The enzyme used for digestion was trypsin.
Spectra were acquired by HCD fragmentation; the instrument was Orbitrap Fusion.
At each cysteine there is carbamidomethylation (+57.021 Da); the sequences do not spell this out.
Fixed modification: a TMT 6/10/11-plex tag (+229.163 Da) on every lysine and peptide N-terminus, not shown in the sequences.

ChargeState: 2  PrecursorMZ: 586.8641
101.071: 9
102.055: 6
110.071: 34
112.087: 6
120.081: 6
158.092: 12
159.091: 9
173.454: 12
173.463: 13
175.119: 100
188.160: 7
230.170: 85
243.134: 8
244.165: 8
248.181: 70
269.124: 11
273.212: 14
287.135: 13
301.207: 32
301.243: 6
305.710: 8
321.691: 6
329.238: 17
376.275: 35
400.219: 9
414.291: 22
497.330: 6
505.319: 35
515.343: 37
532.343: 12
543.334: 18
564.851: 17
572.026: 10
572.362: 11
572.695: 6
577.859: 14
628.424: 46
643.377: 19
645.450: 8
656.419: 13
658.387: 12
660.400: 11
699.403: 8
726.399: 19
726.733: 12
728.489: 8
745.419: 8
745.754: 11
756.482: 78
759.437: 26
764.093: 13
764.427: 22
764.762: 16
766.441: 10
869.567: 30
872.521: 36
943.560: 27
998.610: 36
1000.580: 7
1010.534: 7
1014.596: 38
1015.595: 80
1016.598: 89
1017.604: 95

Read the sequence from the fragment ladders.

Precursor record: m/z 586.8641 | charge 2+ | neutral mass 1171.714 Da.

y series | from C-terminus | start H2O + H+ (19.018):
y1 175.119: +156.101 = R
y 658.387: +483.268 = unidentified residues
y 759.437: +101.050 = T
y 872.521: +113.084 = L/I
From the last y ion up to MH+: 300.20 = A with the terminal +229.16

b ions read from the N-terminal end; the starting point is a proton (1.007):
b1 301.207: +300.200 = A with the terminal +229.16
b2 414.291: +113.084 = L/I
b3 515.343: +101.052 = T
b4 628.424: +113.081 = L/I
b5 756.482: +128.058 = Q
b6 869.567: +113.085 = L/I
b7 998.610: +129.043 = E
Between the last b ion and the whole peptide (MH+ - H2O): 156.10 = R

For the matched peptide, ALTLQLER, the calculated mass is 1171.713 Da. The steps do not tell L from I, so the letters chosen there are not shown by the ladders.

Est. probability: 0.99
Ion assignments: Imm-Q = 101.071, Imm-E = 102.055, Imm-R-NH3 = 112.087, y1-NH3 = 158.092, y1 = 175.119, intact tag = 230.170, a1 = 273.212, y2-NH3 = 287.135, b1 = 301.207, y3-NH3 = 400.219, b2 = 414.291, b3-H2O = 497.330, b3 = 515.343, precursor-H2O++ = 577.859, b4 = 628.424, y5 = 658.387, a5 = 728.489, b5 = 756.482, y6 = 759.437, b6 = 869.567, y7 = 872.521, b7 = 998.610